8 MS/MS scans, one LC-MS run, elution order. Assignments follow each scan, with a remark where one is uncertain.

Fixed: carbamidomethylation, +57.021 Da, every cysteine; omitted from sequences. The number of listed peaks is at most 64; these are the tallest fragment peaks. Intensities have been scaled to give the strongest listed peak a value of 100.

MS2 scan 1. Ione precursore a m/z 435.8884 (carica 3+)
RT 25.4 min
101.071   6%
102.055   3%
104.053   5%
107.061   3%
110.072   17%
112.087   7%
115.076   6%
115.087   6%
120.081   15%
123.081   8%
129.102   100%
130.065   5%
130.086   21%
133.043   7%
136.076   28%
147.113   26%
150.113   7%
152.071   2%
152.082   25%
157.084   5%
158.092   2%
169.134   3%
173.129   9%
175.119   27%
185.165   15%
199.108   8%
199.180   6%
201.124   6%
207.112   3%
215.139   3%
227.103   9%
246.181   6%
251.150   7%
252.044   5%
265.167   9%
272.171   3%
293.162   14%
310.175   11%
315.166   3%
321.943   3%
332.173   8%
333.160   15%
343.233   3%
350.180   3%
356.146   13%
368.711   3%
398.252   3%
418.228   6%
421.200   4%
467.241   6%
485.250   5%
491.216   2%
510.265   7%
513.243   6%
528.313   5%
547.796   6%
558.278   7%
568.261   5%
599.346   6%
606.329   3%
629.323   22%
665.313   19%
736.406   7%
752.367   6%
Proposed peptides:
1) (+42.01)-HLGYKPEEYK (99%)
PTMs: acetylation on the N-terminus | Chemical formula: C61H88N14O18
What each peak is:
mz,ion
147.113,y1
310.175,y2
568.261,y4
665.313,y5
333.160,y5 2+
293.162,b2
350.180,b3
513.243,b4
129.102,y1-H2O
130.086,y1-NH3
332.173,b3-H2O
152.082,a1
265.167,a2
485.250,a4
356.146,internal-PEE
102.055,Imm-E
110.072,Imm-H
136.076,Imm-Y

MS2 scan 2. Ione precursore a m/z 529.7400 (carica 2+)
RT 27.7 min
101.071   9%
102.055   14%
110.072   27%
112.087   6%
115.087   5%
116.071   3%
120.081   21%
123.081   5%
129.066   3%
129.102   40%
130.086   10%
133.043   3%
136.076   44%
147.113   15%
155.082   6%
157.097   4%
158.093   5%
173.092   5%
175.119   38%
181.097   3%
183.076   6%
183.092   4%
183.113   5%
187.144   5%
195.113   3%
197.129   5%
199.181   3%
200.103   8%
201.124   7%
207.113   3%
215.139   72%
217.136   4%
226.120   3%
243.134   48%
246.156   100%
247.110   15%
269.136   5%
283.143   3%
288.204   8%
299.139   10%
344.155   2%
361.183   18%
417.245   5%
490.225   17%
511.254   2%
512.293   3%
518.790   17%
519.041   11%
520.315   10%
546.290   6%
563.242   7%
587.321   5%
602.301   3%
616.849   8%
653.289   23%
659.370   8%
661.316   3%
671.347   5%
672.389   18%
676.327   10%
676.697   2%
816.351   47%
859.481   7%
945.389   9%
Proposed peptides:
1) LEYYEN(+0.98)AR (90%)
PTMs: deamidation on N6 | Chemical formula: C47H67N11O17
What each peak is:
mz,ion
175.119,y1
246.156,y2
361.183,y3
490.225,y4
653.289,y5
816.351,y6
945.389,y7
243.134,b2
158.093,y1-NH3
344.155,y3-NH3
215.139,a2
102.055,Imm-E
112.087,Imm-R-NH3
136.076,Imm-Y

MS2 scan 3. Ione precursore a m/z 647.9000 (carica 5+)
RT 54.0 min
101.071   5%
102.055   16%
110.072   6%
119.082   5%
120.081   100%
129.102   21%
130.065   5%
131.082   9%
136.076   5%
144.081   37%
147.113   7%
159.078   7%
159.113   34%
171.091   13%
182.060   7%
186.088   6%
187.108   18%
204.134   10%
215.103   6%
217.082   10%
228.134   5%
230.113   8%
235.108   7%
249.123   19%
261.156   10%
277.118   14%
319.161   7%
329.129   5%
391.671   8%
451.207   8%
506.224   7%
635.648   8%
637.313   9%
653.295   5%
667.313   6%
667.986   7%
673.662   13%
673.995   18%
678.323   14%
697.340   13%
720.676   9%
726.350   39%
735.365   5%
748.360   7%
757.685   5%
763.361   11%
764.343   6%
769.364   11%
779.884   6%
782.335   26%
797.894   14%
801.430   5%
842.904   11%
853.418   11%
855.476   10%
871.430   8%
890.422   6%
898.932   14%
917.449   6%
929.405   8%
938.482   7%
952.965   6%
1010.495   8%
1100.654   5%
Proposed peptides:
1) FEKDFDFESAN(+0.98)AQFNKEEIDREFHNK (80%)
2) FEKDFDFESANAQFNKEEIDREFHNK at M+1 (10%)
The extra dalton could be deamidation or an isotope peak.
What each peak is (best match):
mz,ion
147.113,y1
261.156,y2
131.082,y2 2+
779.884,y12 2+
853.418,y13 2+
917.449,y14 2+
952.965,y15 2+
635.648,y15 3+
673.995,y16 3+
277.118,b2
667.313,b5
782.335,b6
391.671,b6 2+
929.405,b7
764.343,b19 3+
129.102,y1-H2O
249.123,a2
506.224,internal-KDFD
101.071,Imm-Q
102.055,Imm-E
110.072,Imm-H
120.081,Imm-F

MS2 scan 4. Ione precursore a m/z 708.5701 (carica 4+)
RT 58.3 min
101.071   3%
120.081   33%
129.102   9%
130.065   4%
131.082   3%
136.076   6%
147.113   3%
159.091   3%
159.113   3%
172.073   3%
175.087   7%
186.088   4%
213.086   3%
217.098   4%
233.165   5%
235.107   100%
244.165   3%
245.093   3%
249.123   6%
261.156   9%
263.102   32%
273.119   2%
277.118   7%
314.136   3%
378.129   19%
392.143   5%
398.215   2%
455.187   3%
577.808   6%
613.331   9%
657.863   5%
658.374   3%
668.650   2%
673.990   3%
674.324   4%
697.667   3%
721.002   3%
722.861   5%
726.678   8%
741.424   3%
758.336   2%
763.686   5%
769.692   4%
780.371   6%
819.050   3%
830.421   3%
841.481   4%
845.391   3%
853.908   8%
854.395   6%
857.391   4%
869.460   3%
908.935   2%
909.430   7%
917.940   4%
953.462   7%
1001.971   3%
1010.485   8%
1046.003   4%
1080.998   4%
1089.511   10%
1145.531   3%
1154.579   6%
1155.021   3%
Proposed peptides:
1) DFDFESANAQFN(+0.98)KEEIDREFHNK (99%)
PTMs: deamidation on N12 | Chemical formula: C124H175N33O44
What each peak is:
mz,ion
147.113,y1
261.156,y2
131.082,y2 2+
398.215,y3
674.324,y5
830.421,y6
722.861,y11 2+
780.371,y12 2+
853.908,y13 2+
917.940,y14 2+
953.462,y15 2+
1010.485,y16 2+
673.990,y16 3+
1046.003,y17 2+
697.667,y17 3+
1089.511,y18 2+
726.678,y18 3+
769.692,y19 3+
263.102,b2
378.129,b3
129.102,y1-H2O
845.391,y13-NH3 2+
908.935,y14-H2O 2+
909.430,y14-NH3 2+
1001.971,y16-NH3 2+
1080.998,y18-NH3 2+
1145.531,y19-NH3 2+
245.093,b2-H2O
235.107,a2
186.088,internal-AN
249.123,internal-FE-CO
273.119,internal-SAN
277.118,internal-FE
392.143,internal-DFE
101.071,Imm-Q
120.081,Imm-F

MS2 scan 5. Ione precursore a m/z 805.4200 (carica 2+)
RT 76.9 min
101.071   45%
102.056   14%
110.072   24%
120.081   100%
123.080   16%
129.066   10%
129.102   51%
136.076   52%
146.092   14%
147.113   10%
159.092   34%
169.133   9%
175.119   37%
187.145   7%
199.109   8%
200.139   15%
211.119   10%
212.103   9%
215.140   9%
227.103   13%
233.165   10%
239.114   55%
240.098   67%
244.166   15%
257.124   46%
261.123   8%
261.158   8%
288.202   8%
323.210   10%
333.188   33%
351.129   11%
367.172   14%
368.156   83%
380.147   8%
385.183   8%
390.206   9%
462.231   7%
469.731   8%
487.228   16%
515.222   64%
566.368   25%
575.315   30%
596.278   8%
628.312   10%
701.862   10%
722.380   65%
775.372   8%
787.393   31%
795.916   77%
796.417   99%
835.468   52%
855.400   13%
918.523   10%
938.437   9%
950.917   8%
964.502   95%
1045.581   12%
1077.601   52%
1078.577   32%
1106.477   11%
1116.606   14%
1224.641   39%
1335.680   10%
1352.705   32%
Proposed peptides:
1) QQQFLEIFLEGTR at M+1 (90%)
PTMs: none | Chemical formula: C73H113N19O22
What each peak is:
mz,ion
175.119,y1
333.188,y3
462.231,y4
575.315,y5
722.380,y6
835.468,y7
964.502,y8
1077.601,y9
257.124,b2
385.183,b3
239.114,b2-H2O
240.098,b2-NH3
367.172,b3-H2O
368.156,b3-NH3
515.222,b4-NH3
628.312,b5-NH3
101.071,a1
795.916,precursor-H2O 2+
796.417,precursor-NH3 2+
233.165,internal-FL-CO
261.158,internal-FL
102.056,Imm-E
120.081,Imm-F

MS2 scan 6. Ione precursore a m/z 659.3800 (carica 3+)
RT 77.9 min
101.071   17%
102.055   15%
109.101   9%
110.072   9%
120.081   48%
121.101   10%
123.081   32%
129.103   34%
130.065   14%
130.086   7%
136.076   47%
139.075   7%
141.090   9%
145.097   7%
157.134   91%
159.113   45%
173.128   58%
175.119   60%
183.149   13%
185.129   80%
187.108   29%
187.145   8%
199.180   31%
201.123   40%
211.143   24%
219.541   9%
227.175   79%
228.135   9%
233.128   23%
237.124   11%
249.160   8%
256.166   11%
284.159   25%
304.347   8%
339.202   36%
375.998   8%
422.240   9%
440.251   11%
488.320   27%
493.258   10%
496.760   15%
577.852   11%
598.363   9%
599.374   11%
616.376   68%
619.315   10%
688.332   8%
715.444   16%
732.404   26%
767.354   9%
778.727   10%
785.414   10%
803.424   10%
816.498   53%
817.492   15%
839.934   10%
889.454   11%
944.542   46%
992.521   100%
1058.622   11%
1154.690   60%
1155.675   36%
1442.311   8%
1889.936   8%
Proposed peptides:
1) AIATTVTYPLQTVQSILR at M+1 (90%)
PTMs: none | Chemical formula: C89H151N23O27
What each peak is:
mz,ion
175.119,y1
488.320,y4
616.376,y5
715.444,y6
816.498,y7
944.542,y8
1154.690,y10
577.852,y10 2+
185.129,b2
256.166,b3
598.363,y5-H2O
339.202,b4-H2O
440.251,b5-H2O
803.424,b8-H2O
157.134,a2
101.071,Imm-Q
136.076,Imm-Y

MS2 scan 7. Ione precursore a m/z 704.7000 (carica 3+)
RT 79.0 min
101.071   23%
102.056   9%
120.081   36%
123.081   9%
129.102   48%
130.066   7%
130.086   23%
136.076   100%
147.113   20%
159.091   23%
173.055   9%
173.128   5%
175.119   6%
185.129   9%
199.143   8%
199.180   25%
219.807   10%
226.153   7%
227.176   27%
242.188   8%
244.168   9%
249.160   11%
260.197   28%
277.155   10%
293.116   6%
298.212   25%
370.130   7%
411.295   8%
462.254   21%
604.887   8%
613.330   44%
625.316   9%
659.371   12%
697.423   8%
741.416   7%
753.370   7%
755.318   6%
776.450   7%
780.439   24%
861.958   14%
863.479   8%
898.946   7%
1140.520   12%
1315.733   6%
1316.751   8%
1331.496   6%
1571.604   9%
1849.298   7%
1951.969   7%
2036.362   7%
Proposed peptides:
1) LLAIVADLYEQ(+0.98)EQYSDLK (80%)
2) LLAIVADLYEQEQYSDLK at M+1 (10%)
3) LLAIVADLYEQEQ(+0.98)YSDLK (5%)
What each peak is (best match):
mz,ion
147.113,y1
260.197,y2
462.254,y4
625.316,y5
753.370,y6
1140.520,y9
227.176,b2
298.212,b3
411.295,b4
129.102,y1-H2O
130.086,y1-NH3
242.188,y2-H2O
898.946,y15-H2O 2+
199.180,a2
185.129,internal-LA
249.160,internal-LY-CO
277.155,internal-LY
293.116,internal-YE
101.071,Imm-Q
102.056,Imm-E
136.076,Imm-Y

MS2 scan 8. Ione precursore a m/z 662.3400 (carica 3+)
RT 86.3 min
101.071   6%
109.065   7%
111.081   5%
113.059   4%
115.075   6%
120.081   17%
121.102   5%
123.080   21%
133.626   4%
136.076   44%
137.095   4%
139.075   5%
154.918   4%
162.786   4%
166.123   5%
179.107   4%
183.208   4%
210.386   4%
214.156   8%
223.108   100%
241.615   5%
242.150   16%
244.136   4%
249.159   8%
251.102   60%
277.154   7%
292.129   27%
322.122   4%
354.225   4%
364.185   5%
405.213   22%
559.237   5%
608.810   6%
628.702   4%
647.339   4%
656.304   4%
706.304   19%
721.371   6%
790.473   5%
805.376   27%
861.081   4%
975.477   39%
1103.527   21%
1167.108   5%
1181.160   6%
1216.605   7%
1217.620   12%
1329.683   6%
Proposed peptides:
1) SYLYQILQGIVFCHSR at M+1 (50%)
2) SYLYQ(+0.98)ILQGIVFCHSR (40%)
The extra dalton could be deamidation or an isotope peak.
What each peak is (best match):
mz,ion
559.237,y4
706.304,y5
805.376,y6
975.477,y8
1103.527,y9
1216.605,y10
608.810,y10 2+
1329.683,y11
251.102,b2
364.185,b3
244.136,y2-H2O
223.108,a2
214.156,internal-QI-CO
242.150,internal-QI
249.159,internal-YL-CO
277.154,internal-YL
292.129,internal-YQ
405.213,internal-LYQ
101.071,Imm-Q
120.081,Imm-F
136.076,Imm-Y

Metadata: The sample was prepared from Homo sapiens. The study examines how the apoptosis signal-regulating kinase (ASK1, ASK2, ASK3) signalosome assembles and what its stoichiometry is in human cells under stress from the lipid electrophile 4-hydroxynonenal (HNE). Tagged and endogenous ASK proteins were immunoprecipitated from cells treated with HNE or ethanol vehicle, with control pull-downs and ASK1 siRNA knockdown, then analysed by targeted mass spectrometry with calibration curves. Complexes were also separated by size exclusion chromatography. Recorded for this sample: tag: FLAG. Proteins were digested with trypsin. Peptide fragmentation: HCD.